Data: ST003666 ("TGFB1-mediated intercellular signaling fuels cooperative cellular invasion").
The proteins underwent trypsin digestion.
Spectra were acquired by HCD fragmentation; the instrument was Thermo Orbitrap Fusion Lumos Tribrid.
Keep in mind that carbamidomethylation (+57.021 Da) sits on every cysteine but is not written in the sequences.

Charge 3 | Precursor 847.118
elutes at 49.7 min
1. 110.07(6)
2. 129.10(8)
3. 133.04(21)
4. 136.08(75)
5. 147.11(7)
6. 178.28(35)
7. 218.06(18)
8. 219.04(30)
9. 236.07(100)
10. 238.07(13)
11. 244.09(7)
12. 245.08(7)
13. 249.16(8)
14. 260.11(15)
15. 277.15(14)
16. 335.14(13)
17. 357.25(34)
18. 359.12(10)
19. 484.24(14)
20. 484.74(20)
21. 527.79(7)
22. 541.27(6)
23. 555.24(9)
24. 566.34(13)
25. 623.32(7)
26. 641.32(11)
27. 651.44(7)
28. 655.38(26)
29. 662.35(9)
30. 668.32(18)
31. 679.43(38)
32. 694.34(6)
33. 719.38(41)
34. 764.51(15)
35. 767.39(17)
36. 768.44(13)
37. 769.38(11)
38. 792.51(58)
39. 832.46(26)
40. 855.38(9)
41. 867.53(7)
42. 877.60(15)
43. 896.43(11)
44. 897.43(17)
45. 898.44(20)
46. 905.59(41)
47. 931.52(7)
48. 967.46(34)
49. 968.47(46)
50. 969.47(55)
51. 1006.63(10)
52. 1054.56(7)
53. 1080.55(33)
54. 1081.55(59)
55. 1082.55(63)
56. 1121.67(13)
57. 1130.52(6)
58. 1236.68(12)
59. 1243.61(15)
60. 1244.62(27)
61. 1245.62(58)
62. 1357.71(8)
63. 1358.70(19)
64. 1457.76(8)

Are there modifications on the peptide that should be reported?
Yes: oxidation on M19.

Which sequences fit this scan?
RPNVVLLLTDDQDEVLGGM(ox)TPLK
Estimated probability: 99%

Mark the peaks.
y1-H2O = 129.10, y1 = 147.11, y3 = 357.25, internal-DDQ = 359.12, b5 = 566.34, y7-CH4SO = 655.38, y6 = 662.35, b6 = 679.43, y7 = 719.38, a7 = 764.51, b7 = 792.51, y8 = 832.46, y9-CH4SO = 867.53, a8 = 877.60, b8 = 905.59, y9 = 931.52, b10 = 1121.67, b11 = 1236.68

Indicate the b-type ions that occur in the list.
b5, b6, b7, b8, b10 and b11.

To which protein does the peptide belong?
N-acetylglucosamine-6-sulfatase (GNS, P15586), residues 46 to 68.

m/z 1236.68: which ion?
That's b11 at m/z 1236.68, in other words the first 11 residues (RPNVVLLLTDD), charge 1+.